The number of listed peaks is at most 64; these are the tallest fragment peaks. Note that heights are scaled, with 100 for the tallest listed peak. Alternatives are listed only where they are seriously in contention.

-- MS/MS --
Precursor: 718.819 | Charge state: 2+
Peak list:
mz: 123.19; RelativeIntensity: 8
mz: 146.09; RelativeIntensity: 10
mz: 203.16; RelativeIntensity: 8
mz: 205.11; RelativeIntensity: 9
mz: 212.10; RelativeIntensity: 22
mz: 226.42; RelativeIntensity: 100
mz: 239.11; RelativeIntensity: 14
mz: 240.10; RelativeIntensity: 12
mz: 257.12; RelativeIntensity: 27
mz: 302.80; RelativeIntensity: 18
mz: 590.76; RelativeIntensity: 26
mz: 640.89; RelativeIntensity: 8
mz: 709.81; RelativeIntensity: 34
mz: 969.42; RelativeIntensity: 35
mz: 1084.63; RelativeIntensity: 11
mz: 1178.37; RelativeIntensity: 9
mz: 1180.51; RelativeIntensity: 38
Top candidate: QQPNPGNELC[+45.9877]YK
Posterior probability: 0.60
Precursor neutral mass: 1435.623 Da
Peak annotations: int. PN (212.10); b2-H2O (239.11); b2-NH3 (240.10); b2 (257.12); y10++ (590.76); precursor-H2O++ (709.81); y8 (969.42); y10 (1180.51)

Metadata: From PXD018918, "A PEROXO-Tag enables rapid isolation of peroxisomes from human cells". The analysed material came from Homo sapiens. Experimental condition: strain: HEK293T; material: whole-cell lysate; extract: none (whole-cell digest); pool: Control-PEROXO and HA-PEROXO cells combined, high pH fractionated. The digesting enzyme was trypsin. Note that the instrument was Q Exactive HF-X.